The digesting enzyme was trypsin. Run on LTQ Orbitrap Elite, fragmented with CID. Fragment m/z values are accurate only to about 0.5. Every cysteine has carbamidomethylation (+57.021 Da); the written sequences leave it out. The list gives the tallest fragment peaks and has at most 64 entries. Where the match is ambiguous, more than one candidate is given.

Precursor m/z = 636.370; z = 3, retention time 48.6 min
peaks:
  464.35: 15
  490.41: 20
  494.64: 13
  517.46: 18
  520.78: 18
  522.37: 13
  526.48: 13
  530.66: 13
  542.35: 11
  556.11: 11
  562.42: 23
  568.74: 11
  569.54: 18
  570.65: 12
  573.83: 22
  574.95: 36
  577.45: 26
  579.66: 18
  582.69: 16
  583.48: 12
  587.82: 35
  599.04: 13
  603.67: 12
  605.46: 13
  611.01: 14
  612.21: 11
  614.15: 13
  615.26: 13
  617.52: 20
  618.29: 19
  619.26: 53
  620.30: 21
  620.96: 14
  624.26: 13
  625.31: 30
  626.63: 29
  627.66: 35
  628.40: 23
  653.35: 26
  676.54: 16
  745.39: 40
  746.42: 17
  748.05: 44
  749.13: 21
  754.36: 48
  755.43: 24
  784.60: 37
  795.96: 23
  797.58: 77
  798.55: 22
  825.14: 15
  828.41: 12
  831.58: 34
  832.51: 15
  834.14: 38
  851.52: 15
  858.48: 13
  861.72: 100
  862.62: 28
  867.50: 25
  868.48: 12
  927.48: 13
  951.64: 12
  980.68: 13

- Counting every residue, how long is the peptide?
  Its length is 17 residues.

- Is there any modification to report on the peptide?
  No modification to report.

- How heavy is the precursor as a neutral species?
  M = (m/z − 1.00728) × 3 = 1906.088 Da.

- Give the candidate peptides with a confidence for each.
  GKKVSQALDILTYTNKK
Est. probability: 99%
Also possible: none found

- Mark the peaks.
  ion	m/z
y(4)	490.41
y(5)	653.35
y(6)	754.36
y(7)	867.50
y(8)	980.68
y(13)++	748.05
y(14)++	797.58
y(15)++	861.72
y(15)+++	574.95
b(6)	628.40
b(9)	927.48
b(10)++	520.78
b(11)++	577.45
b(12)++	627.66
b(16)+++	587.82
y(6) isotope	755.43
y(7) isotope	868.48

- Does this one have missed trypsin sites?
  The chain stayed uncut after K2, K3 and K16, which makes 3.

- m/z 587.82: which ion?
  m/z 587.82 is assigned as b(16)+++, that is, the first 16 residues (GKKVSQALDILTYTNK), charge 3+.